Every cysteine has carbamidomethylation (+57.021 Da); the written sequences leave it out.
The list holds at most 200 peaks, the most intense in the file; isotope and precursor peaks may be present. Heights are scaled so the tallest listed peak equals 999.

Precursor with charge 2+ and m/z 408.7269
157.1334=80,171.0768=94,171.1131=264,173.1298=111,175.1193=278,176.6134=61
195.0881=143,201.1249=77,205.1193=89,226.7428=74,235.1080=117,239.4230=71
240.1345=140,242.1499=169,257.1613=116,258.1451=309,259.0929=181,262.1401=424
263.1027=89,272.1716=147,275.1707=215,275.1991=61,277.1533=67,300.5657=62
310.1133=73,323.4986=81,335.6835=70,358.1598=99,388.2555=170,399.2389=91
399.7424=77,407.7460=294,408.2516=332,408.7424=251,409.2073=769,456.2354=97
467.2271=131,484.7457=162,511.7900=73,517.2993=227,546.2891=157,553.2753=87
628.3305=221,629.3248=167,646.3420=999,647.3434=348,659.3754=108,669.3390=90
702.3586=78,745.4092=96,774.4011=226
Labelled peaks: 275.1707 [y2]; 388.2555 [y3]; 517.2993 [y4]; 646.3420 [y5]; 745.4092 [y6]; 171.1131 [b2]; 257.1613 [y2-H2O]; 258.1451 [y2-NH3]; 628.3305 [y5-H2O]; 358.1598 [int(VEE)]; 647.3434 [y5 M+1]
Putative peptide: AVEEIQK
Certainty: 99%
Elemental formula: C35H61N9O13
Calculated monoisotopic mass: 815.4389 Da
Mass error: +0.4 ppm
Matched intensity: 34%
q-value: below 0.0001
From protein: DUF505 domain-containing protein (aq_752, O66955)
Residues the ladder does not order: Q6-K7

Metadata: Sample: Aquifex aeolicus. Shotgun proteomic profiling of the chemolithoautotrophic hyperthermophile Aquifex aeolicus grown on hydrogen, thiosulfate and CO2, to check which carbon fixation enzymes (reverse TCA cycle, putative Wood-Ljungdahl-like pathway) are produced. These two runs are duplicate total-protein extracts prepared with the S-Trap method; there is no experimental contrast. The proteins had been digested by trypsin. Peptides were fragmented with HCD and the spectra were recorded on Q Exactive.